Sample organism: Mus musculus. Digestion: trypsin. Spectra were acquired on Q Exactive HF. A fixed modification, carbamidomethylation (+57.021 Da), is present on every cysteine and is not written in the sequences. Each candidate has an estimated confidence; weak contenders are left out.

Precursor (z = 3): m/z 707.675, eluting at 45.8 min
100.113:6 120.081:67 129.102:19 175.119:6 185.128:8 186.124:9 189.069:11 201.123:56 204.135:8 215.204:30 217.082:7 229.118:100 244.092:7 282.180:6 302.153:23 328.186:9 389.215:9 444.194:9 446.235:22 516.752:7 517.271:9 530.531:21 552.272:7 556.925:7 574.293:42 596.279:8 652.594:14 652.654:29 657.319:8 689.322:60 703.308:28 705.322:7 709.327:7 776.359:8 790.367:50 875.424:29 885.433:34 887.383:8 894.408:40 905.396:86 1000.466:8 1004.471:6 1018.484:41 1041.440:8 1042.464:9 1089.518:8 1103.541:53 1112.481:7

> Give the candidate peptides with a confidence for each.
VEVGKDQEFAIDTN[Deamidated]GAGGQGK
Confidence: 99%

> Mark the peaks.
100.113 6 ?
120.081 67 imm F
129.102 19 y1-H2O
175.119 6 ?
185.128 8 AI internal
186.124 9 y2-H2O
189.069 11 ?
201.123 56 a2
204.135 8 y2
215.204 30 ?
217.082 7 DT internal
229.118 100 b2
244.092 7 DQ internal
282.180 6 ?
302.153 23 ?
328.186 9 b3
389.215 9 y4
444.194 9 y10-H2O++
446.235 22 y5
516.752 7 b9++
517.271 9 y6
530.531 21 ?
552.272 7 b10++
556.925 7 ?
574.293 42 y7
596.279 8 ?
652.594 14 ?
652.654 29 ?
657.319 8 b12-H2O++
689.322 60 y8
703.308 28 ?
705.322 7 ?
709.327 7 ?
776.359 8 ?
790.367 50 y9
875.424 29 ?
885.433 34 b8
887.383 8 y10-H2O
894.408 40 ?
905.396 86 y10
1000.466 8 y11-H2O
1004.471 6 ?
1018.484 41 y11
1041.440 8 ?
1042.464 9 ?
1089.518 8 y12
1103.541 53 b10
1112.481 7 ?

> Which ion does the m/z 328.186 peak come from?
For m/z 328.186, the assignment is b3: the first 3 residues (VEV), charge 1+.

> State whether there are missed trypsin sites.
It contains 1, located after K5.